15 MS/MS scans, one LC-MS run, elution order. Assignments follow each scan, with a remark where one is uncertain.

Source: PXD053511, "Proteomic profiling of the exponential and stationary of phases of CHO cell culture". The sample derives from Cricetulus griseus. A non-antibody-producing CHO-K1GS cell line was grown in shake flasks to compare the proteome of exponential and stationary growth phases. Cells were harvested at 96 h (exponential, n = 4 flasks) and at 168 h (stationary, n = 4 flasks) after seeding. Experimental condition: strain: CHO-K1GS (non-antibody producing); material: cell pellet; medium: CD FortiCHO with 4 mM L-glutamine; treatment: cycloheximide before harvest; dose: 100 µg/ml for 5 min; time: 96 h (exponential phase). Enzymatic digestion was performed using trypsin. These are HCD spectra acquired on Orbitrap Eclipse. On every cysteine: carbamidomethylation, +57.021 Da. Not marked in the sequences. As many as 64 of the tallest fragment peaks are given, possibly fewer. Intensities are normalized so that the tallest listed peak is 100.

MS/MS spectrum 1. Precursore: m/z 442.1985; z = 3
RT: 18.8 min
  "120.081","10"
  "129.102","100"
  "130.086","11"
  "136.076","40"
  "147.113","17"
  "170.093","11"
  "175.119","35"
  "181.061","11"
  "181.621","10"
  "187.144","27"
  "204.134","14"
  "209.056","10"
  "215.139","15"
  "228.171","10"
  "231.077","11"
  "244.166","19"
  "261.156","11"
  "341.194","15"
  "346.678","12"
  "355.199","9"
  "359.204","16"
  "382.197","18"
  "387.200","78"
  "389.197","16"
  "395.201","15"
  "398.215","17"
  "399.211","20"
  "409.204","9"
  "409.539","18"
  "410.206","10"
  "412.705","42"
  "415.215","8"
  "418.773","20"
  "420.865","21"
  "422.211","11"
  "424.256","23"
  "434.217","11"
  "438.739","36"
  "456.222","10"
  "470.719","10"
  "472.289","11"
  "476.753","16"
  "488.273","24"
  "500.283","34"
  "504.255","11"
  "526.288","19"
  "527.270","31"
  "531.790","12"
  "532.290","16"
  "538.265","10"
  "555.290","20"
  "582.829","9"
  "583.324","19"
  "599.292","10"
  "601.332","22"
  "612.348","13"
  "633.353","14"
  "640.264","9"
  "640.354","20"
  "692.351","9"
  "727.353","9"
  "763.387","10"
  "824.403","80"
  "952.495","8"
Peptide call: M[Oxidation]GYNACTLHGGK
Assignment confidence: probable
Formula: C54H85N17O18S2 | Measured neutral mass: 1323.574 Da
Ions assigned:
129.102	y1-H2O
130.086	y1-NH3
136.076	immonium Y
147.113	y1
204.134	y2
261.156	y3
398.215	y4
420.865	prec-CH4SO+++
422.211	y8++
470.719	y9-NH3++
612.348	y6
Further peaks fit a co-eluting peptide: RTEITIVKPQESAHR, charge 4, m/z 442.00; its peaks: y1 175.119, b3 387.200, b4 500.283, y5 599.292, b5 601.332, y6 727.353, y7 824.403, y8 952.495

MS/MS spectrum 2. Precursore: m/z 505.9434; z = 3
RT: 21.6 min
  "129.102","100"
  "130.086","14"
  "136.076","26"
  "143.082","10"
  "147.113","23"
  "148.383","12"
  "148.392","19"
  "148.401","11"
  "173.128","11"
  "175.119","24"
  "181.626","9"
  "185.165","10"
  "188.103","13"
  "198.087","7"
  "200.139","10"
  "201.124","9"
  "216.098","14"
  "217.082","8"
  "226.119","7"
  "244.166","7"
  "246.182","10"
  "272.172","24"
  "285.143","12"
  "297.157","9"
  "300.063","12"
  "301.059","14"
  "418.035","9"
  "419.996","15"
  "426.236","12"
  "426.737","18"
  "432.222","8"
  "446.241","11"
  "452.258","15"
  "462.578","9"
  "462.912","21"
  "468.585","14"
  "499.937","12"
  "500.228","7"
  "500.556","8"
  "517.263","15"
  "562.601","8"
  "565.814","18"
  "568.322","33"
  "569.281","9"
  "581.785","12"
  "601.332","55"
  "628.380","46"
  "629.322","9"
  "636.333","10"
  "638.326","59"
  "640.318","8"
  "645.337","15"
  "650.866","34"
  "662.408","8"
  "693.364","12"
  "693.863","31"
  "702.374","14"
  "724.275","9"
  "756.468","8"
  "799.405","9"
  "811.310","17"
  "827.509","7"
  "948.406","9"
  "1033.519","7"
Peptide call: NTVASSEAKPAATIR
Assignment confidence: confident
Formula: C63H110N20O23 | Measured neutral mass: 1514.808 Da
Ions assigned:
175.119	y1
188.103	a2
198.087	b2-H2O
216.098	b2
297.157	b3-H2O
426.236	int. EAKP
499.937	prec-H2O+++
565.814	y11++
601.332	y12++
628.380	y6
650.866	y13++
756.468	y7
827.509	y8

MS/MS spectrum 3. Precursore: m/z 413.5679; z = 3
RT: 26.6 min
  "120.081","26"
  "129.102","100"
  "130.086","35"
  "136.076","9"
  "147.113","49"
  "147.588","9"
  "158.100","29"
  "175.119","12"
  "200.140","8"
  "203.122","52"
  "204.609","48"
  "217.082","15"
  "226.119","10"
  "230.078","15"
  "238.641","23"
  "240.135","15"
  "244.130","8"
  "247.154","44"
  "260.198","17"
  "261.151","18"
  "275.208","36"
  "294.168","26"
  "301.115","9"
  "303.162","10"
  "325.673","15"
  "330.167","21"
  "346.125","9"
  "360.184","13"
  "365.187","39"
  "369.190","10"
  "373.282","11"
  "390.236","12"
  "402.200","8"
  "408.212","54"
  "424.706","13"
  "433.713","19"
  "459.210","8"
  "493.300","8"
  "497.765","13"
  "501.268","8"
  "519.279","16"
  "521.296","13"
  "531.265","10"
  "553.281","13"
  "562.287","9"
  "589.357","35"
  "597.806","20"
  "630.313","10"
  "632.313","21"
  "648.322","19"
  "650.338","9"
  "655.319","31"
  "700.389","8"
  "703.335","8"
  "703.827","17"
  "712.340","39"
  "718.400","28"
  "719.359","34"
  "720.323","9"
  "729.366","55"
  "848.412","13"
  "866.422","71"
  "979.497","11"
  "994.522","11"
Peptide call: RHNLESELIK
Assignment confidence: confident
Formula: C53H91N17O17 | Measured neutral mass: 1237.682 Da
Ions assigned:
129.102	y1-H2O
130.086	y1-NH3
147.113	y1
147.588	b2++
204.609	b3++
217.082	int. ES
260.198	y2
261.151	b4++
294.168	b2
325.673	b5++
330.167	int. LES
346.125	int. ESE
360.184	b6-H2O++
369.190	b6++
373.282	y3
408.212	b3
424.706	b7-H2O++
433.713	b7++
459.210	int. LESE
493.300	a4
521.296	b4
589.357	y5
650.338	b5
700.389	y6-H2O
718.400	y6
719.359	b6-H2O
866.422	b7
979.497	b8

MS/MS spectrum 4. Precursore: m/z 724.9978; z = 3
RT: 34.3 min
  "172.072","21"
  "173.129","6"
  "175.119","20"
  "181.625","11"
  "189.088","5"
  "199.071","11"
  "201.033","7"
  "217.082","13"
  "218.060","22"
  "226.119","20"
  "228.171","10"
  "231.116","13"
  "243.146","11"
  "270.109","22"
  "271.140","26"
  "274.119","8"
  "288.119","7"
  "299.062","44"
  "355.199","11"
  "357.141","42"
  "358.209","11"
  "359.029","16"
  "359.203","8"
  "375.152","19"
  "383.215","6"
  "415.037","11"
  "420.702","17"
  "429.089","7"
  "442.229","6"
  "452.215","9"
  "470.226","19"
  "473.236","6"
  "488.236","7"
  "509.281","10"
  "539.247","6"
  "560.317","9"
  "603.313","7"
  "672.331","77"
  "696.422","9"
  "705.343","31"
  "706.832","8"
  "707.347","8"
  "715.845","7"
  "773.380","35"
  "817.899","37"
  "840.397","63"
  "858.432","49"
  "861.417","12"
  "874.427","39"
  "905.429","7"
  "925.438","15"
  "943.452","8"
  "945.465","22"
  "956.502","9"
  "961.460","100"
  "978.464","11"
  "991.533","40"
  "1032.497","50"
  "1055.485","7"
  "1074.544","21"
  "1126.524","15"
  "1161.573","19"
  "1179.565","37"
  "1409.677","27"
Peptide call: GCFSSPQPSVASQPASSDAHR
Assignment confidence: probable
Formula: C89H137N29O33S | Measured neutral mass: 2171.972 Da
Ions assigned:
175.119	y1
218.060	b2
355.199	int. PSVA
383.215	y3
420.702	y8++
442.229	int. PSVAS
705.343	y14++
817.899	y16++
840.397	y8
861.417	y17++
978.464	y19++
1055.485	y10
1126.524	y11
1409.677	y14

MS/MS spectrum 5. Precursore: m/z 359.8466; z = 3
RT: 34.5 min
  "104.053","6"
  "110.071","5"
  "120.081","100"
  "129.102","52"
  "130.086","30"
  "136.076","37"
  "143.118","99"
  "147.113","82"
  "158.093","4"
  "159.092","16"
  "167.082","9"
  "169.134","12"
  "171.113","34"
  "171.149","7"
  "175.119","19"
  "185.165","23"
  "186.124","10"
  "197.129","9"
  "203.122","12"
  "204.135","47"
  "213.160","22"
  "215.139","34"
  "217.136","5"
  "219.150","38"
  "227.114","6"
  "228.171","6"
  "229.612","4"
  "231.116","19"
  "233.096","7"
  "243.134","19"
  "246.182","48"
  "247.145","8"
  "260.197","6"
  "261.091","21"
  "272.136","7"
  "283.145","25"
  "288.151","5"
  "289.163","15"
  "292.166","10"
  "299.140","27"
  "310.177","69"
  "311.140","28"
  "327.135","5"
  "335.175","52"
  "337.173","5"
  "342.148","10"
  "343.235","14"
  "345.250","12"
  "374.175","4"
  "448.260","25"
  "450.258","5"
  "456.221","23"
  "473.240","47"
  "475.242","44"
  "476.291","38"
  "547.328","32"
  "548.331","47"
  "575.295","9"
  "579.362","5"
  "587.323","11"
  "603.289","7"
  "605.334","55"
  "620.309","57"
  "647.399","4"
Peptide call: SRDPFWNR
Assignment confidence: confident
Formula: C48H68N16O13 | Measured neutral mass: 1076.518 Da
Ions assigned:
120.081	immonium F
158.093	y1-NH3
159.092	immonium W
175.119	y1
227.114	b2-NH3
229.612	y3-NH3++
272.136	y2-NH3
289.163	y2
456.221	b4
475.242	y3
575.295	a5
603.289	b5

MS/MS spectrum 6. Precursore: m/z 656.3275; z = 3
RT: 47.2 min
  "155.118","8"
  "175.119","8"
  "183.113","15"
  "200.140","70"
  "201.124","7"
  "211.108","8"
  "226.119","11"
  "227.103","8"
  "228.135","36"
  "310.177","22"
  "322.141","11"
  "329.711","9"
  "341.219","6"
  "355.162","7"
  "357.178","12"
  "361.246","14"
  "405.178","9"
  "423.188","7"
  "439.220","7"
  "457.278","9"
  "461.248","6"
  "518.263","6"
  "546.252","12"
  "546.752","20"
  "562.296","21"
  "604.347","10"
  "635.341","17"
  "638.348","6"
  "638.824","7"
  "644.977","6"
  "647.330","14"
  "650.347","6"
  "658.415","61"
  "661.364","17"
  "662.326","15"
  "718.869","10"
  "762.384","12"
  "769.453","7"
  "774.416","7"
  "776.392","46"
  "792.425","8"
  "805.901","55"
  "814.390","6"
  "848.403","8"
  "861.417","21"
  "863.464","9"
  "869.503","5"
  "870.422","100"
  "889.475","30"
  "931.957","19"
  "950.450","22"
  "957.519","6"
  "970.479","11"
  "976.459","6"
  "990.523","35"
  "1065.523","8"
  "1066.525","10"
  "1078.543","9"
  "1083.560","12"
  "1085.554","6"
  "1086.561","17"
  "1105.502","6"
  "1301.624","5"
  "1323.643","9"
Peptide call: NLESSLSSAKGEEPVEYK
Assignment confidence: confident
Formula: C84H135N21O33 | Measured neutral mass: 1965.961 Da
Ions assigned:
183.113	int. SL-H2O
200.140	a2
201.124	int. SL
211.108	b2-NH3
227.103	int. EP
228.135	b2
310.177	y2
357.178	b3
439.220	y3
635.341	y5
662.326	y12++
718.869	y13++
762.384	y14++
805.901	y15++
861.417	y16-H2O++
870.422	y16++
950.450	y8
1078.543	y9
1323.643	y12
Further peaks fit a co-eluting peptide: KSQIFSTASDNQPTVTIK, charge 3, m/z 655.68; its peaks: y3 361.246, b4 457.278, b5 604.347, y6 658.415, b7 792.425, b8 863.464, b10 1065.523

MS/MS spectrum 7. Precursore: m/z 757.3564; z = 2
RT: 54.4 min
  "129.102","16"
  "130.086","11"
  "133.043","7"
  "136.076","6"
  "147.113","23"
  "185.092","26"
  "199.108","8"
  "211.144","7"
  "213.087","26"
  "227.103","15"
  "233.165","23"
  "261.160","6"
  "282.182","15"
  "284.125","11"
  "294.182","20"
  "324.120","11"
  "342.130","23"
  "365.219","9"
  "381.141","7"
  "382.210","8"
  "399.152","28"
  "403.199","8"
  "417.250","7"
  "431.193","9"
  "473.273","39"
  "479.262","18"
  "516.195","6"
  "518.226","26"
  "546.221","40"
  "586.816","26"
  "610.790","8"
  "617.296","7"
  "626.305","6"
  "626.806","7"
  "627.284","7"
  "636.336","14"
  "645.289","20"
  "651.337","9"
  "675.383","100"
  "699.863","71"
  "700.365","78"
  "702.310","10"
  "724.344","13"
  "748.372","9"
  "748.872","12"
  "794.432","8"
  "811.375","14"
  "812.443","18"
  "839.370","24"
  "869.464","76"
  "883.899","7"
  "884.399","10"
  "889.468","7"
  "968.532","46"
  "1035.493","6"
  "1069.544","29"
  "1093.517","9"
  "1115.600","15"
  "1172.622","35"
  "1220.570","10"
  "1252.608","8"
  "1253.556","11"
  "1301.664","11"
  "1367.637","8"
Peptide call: FICNDDIYPGTAK
Assignment confidence: probable
Formula: C67H100N16O22S | Measured neutral mass: 1512.698 Da
Ions assigned:
129.102	y1-H2O
130.086	y1-NH3
133.043	immonium C(cam)
136.076	immonium Y
147.113	y1
233.165	a2
261.160	b2
473.273	y5
627.284	y11++
636.336	y6
1093.517	y10
1253.556	y11
Further peaks fit a co-eluting peptide: DPEGFVGHPVNAFK, charge 2, m/z 757.38; its peaks: b2 213.087, y2 294.182, b3 342.130, y3 365.219, b4 399.152, y4 479.262, b5 546.221, b6 645.289, y6 675.383, b7 702.310, y7 812.443, b8 839.370, y8 869.464, y9 968.532, b10 1035.493, y10 1115.600, y11 1172.622, b12 1220.570, y12 1301.664, b13 1367.637

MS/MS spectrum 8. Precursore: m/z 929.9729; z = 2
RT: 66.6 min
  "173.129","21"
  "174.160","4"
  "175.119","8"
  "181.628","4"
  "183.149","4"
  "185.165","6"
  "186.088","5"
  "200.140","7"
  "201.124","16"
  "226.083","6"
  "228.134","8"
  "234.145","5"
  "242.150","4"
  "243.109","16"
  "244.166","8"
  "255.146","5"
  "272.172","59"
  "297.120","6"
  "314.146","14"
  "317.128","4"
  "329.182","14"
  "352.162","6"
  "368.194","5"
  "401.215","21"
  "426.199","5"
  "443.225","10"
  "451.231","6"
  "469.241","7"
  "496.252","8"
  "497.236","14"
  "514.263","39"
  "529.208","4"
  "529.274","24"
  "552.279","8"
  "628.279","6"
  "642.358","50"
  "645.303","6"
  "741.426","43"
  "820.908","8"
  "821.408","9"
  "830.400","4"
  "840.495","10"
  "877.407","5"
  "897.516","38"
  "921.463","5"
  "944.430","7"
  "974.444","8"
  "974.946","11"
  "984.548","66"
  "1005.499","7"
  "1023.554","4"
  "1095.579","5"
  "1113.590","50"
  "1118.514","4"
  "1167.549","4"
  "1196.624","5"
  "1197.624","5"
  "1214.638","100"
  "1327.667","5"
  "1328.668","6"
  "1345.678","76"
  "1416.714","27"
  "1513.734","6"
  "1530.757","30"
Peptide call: SLQNAMTESGVVLQEPR
Assignment confidence: confident
Formula: C77H131N23O28S | Measured neutral mass: 1857.931 Da
Ions assigned:
173.129	a2
175.119	y1
186.088	int. NA
201.124	b2
242.150	int. LQ
243.109	int. QN
255.146	y2-NH3
272.172	y2
314.146	int. QNA
317.128	int. NAM
329.182	b3
401.215	y3
426.199	b4-NH3
443.225	b4
496.252	b5-H2O
497.236	b5-NH3
514.263	b5
529.274	y4
628.279	b6-NH3
642.358	y5
645.303	b6
741.426	y6
820.908	y15-H2O++
821.408	y15-H2O++ M+1
840.495	y7
897.516	y8
921.463	prec-NH3++
984.548	y9
1095.579	y10-H2O
1113.590	y10
1118.514	b11
1196.624	y11-H2O
1197.624	y11-H2O M+1
1214.638	y11
1327.667	y12-H2O
1328.668	y12-H2O M+1
1345.678	y12
1416.714	y13
1513.734	y14-NH3
1530.757	y14

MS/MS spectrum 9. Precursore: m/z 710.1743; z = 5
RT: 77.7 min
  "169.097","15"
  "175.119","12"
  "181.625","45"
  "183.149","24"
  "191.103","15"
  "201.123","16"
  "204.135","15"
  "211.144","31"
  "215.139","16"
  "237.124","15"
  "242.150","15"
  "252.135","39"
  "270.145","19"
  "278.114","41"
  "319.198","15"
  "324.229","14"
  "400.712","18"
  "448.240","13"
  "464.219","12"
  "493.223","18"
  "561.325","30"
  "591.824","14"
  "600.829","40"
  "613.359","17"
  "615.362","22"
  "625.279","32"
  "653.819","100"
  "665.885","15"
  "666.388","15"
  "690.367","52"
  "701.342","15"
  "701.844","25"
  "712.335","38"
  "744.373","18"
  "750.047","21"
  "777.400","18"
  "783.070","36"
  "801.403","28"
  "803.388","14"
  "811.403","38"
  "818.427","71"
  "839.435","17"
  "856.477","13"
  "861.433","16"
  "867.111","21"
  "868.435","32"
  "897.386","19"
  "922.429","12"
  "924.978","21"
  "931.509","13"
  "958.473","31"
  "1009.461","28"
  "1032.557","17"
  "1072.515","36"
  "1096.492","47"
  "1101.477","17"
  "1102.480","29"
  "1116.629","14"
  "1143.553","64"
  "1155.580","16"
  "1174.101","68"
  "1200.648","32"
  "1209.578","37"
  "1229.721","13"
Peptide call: GTQGAEEVLKAHEEQLKEAQAVPATLQELEATK
Assignment confidence: probable
Formula: C152H252N42O55 | Measured neutral mass: 3545.835 Da
Ions assigned:
252.135	int. PAT-H2O
270.145	int. PAT
319.198	y3
400.712	y7-H2O++
448.240	y4
561.325	y5
591.824	y11-H2O++
600.829	y11++
690.367	y6
750.047	b21+++
783.070	b22+++
801.403	y7-NH3
818.427	y7
924.978	b17++
931.509	y8
1032.557	y9
1174.101	b22++
1200.648	y11

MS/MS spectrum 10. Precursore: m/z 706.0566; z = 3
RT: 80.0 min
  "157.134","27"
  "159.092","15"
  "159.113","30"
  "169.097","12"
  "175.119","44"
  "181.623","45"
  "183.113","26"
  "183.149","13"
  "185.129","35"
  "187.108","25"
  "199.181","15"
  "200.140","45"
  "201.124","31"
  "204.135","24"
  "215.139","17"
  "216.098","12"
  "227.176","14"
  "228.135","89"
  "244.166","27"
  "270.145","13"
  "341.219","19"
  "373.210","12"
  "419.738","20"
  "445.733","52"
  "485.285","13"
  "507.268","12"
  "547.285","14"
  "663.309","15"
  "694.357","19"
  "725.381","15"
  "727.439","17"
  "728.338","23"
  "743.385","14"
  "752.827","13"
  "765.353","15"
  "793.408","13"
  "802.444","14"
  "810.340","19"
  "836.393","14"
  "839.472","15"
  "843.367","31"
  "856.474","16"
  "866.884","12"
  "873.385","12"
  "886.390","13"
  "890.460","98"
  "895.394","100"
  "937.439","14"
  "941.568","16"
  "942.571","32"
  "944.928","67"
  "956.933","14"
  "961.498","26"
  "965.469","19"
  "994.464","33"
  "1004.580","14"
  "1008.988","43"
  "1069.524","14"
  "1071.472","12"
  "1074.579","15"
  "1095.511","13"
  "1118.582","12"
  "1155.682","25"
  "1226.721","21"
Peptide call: SVPTTVAVSSLLAPAATQSSTK
Assignment confidence: possible
Measured neutral mass: 2115.148 Da
Ions assigned:
159.113	a2
169.097	b2-H2O
187.108	b2
373.210	int. TTVA
445.733	y9++
793.408	y8
890.460	y9
961.498	y10
1074.579	y11

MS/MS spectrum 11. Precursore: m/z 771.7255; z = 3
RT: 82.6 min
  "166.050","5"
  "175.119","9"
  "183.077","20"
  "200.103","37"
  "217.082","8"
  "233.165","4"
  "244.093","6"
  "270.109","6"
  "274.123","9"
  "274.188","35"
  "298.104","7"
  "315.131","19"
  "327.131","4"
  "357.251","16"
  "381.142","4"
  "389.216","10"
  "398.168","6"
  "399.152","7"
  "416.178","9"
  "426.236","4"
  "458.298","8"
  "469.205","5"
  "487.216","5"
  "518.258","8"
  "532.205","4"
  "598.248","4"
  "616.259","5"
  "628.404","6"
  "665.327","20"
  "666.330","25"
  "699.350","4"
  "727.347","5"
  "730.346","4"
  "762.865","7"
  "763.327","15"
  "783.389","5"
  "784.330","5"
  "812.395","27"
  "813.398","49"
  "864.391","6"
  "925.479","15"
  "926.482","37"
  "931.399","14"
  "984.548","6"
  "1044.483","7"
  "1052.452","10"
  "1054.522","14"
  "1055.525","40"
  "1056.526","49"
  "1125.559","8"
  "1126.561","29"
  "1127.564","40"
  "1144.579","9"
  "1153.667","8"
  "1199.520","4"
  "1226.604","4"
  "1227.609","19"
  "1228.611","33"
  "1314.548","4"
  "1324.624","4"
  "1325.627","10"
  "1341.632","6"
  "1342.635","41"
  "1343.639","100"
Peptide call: LCPTVQLEDICNNQGLTPLK
Assignment confidence: probable
Formula: C98H165N27O33S2 | Measured neutral mass: 2312.155 Da
Ions assigned:
274.123	b2
357.251	y3
458.298	y4
628.404	y6
699.350	b6
984.548	y9
1126.561	y10-H2O
1127.564	y10-NH3
1144.579	y10
Further peaks fit a co-eluting peptide: AQDTAELFFEDVR, charge 2, m/z 770.87; its peaks: y1 175.119, b2 200.103, y2 274.188, b3 315.131, y3 389.216, b4 416.178, b5 487.216, y4 518.258, b6 616.259, y5 665.327, y6 812.395, y7 925.479, y8 1054.522, y9 1125.559, y10 1226.604, y11 1341.632

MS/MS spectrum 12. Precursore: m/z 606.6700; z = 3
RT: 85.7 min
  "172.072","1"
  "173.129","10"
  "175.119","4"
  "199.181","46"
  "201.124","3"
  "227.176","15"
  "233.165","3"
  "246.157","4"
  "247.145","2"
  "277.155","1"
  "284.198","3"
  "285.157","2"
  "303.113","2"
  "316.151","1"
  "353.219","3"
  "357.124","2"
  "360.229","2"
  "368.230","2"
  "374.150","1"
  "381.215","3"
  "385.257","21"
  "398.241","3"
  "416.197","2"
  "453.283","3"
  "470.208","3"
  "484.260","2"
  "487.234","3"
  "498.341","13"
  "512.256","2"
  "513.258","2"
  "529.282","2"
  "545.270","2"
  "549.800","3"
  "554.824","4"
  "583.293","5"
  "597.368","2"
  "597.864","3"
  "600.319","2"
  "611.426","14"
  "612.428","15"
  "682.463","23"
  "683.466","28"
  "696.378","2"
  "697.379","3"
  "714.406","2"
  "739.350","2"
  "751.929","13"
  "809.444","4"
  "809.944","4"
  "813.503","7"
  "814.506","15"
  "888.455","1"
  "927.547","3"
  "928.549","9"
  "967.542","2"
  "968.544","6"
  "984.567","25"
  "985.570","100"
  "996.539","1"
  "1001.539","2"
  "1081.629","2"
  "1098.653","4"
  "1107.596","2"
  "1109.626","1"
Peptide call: SIDPGLKEDTLEFLIK
Assignment confidence: possible
Measured neutral mass: 1816.988 Da
Ions assigned:
173.129	a2
201.124	b2
316.151	b3
751.929	y13++
809.444	y14++
809.944	y14++ M+1
1107.596	y9
Further peaks fit a co-eluting peptide: LIGNMALLPIR, charge 2, m/z 605.87; its peaks: y1 175.119, b2 227.176, b3 284.198, y3 385.257, b4 398.241, y4 498.341, b5 529.282, b6 600.319, y5 611.426, y6 682.463, y7 813.503, y8 927.547, y9 984.567

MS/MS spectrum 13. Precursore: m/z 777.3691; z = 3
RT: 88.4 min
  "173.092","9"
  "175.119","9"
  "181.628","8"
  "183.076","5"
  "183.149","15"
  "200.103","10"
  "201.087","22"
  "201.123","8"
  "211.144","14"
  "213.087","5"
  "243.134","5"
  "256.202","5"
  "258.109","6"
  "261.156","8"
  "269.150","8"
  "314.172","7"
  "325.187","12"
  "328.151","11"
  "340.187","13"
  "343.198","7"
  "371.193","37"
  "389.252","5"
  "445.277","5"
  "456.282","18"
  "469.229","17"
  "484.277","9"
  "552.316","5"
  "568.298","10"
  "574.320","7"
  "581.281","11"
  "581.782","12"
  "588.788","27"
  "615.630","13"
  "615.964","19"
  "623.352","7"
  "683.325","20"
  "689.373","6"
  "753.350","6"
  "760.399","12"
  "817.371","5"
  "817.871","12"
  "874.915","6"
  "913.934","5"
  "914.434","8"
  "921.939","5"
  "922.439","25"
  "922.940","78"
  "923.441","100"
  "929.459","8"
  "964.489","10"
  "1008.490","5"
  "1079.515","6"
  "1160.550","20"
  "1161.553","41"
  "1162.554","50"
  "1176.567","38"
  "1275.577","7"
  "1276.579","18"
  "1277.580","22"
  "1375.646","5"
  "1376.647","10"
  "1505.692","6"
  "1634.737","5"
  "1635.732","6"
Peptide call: AQPVQVEEGSEPDGFWEALGGK
Assignment confidence: probable
Formula: C103H152N26O36 | Measured neutral mass: 2329.085 Da
Ions assigned:
183.076	b2-NH3
200.103	b2
261.156	y3
445.277	y5
574.320	y6
588.788	y11++
623.352	b6
760.399	y7
964.489	y9
1079.515	y10
1176.567	y11
Further peaks fit a co-eluting peptide: AELGIPLEEVDPNEMHYLTR, charge 3, m/z 776.05; its peaks: y1 175.119, b2 201.087, b3 314.172, b4 371.193, y3 389.252, b5 484.277, y4 552.316, y5 689.373, y9 1160.550, y10 1275.577

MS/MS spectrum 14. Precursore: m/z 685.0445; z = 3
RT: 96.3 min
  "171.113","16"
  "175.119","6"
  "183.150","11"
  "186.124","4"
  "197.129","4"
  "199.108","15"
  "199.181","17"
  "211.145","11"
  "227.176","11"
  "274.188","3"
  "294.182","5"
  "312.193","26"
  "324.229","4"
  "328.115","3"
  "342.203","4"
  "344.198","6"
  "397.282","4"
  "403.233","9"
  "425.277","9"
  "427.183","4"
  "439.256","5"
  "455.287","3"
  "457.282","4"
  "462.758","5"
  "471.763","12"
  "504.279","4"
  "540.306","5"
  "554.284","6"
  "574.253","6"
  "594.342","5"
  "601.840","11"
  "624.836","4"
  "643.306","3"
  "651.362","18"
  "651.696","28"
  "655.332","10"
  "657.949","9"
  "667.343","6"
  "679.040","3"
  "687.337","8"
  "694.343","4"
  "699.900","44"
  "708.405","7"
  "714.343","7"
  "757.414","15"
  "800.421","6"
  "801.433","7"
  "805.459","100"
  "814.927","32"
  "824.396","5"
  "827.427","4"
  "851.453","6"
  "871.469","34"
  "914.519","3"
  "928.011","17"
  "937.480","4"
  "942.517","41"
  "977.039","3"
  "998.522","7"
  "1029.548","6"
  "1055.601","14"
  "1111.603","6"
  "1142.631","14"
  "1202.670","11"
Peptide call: TPLLDDPVFIHPSSVLFR
Assignment confidence: confident
Formula: C97H149N23O26 | Measured neutral mass: 2052.112 Da
Ions assigned:
171.113	a2
175.119	y1
183.150	int. PL-CO
197.129	int. PV
199.108	b2
199.181	int. LL-CO
211.145	int. PL
227.176	int. LL
294.182	b3-H2O
312.193	b3
324.229	int. PLL
328.115	int. DDP
342.203	int. LLD
344.198	int. PVF
397.282	a4
403.233	y7++
425.277	b4
427.183	int. DDPV
439.256	int. PLLD
457.282	int. PVFI
462.758	y8-H2O++
471.763	y8++
540.306	b5
554.284	int. PLLDD
594.342	int. PVFIH
601.840	y10++
624.836	b11++
651.362	y17+++
651.696	y17+++ M+1
655.332	b6
679.040	prec-H2O+++
699.900	y12++
708.405	y6
757.414	y13++
805.459	y7
814.927	y14++
851.453	b8
871.469	y15++
928.011	y16++
942.517	y8
998.522	b9
1055.601	y9
1111.603	b10
1202.670	y10

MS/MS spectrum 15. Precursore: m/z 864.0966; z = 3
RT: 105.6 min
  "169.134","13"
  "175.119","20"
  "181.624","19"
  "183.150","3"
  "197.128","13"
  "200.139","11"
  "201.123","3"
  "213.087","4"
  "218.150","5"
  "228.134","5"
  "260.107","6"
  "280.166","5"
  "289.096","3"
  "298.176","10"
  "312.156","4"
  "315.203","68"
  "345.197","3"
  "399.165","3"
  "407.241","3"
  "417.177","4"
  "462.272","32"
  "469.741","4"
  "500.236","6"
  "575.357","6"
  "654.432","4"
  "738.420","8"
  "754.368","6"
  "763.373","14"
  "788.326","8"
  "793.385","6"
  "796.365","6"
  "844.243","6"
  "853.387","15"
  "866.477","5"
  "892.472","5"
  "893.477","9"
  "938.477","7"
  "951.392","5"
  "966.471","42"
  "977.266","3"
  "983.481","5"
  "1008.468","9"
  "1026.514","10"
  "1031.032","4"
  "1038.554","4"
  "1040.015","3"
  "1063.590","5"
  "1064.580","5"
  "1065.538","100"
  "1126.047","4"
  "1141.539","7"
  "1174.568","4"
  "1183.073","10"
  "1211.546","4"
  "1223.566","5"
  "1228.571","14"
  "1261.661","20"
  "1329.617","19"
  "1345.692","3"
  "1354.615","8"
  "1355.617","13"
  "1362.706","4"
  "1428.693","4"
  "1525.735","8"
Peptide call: [Gln->pyro-Glu]-QFASLEHGIVPVTSDCQYLFPAK
Assignment confidence: confident
Formula: C119H176N28O35S | Measured neutral mass: 2589.268 Da
Ions assigned:
169.134	int. VP-CO
197.128	int. VP
200.139	y2-H2O
201.123	y2-NH3
218.150	y2
289.096	int. CQ
298.176	y3-NH3
315.203	y3
399.165	b4-H2O
407.241	int. HGIV
417.177	b4
462.272	y4
500.236	int. PVTSD
575.357	y5
738.420	y6
754.368	y13-H2O++
763.373	y13++
796.365	b7
853.387	b8
866.477	y7
938.477	a9
966.471	b9
1008.468	b18++
1026.514	y8
1065.538	b10
1141.539	y9
1211.546	y10-NH3
1228.571	y10
1261.661	b12
1329.617	y11
1345.692	b13-NH3
1362.706	b13
1428.693	y12
1525.735	y13